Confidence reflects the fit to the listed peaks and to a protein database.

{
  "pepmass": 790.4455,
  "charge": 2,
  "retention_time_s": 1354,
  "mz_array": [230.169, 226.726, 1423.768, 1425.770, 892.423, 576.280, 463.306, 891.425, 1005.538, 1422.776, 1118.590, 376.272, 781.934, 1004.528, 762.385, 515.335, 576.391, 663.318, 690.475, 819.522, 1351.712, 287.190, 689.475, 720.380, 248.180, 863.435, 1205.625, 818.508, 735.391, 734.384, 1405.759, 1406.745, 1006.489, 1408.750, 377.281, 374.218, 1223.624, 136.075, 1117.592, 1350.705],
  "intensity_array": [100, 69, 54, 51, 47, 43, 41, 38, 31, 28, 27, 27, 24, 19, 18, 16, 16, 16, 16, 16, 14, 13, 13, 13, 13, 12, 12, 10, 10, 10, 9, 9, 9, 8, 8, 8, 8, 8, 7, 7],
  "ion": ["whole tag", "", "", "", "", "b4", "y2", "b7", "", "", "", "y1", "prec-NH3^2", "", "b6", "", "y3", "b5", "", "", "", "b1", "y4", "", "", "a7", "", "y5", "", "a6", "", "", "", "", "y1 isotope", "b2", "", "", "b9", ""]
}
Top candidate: (tmt)-GSSDSVELLSK(tmt) - very high
Modified residues: a TMT 6/10/11-plex tag on the N-terminus and a TMT 6/10/11-plex tag on K11
Chemical formula: C62[13C]8H120N14[15N]2O24
Mass error: -6.7 ppm
Matched intensity: 45%
Cleavages seen: 9 of 10
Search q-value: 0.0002
Observed mass: 1578.876 Da

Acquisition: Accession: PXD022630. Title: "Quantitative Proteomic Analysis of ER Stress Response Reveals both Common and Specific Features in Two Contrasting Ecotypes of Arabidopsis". The biological source of the sample is Arabidopsis thaliana. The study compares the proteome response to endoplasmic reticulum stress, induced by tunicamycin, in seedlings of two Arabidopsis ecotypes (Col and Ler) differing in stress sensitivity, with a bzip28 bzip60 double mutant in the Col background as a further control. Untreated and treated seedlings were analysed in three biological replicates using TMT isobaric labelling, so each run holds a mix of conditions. Sample details: material: whole seedlings. The protease here was trypsin. The peptide ions were fragmented by HCD; the mass spectrometer was Q Exactive.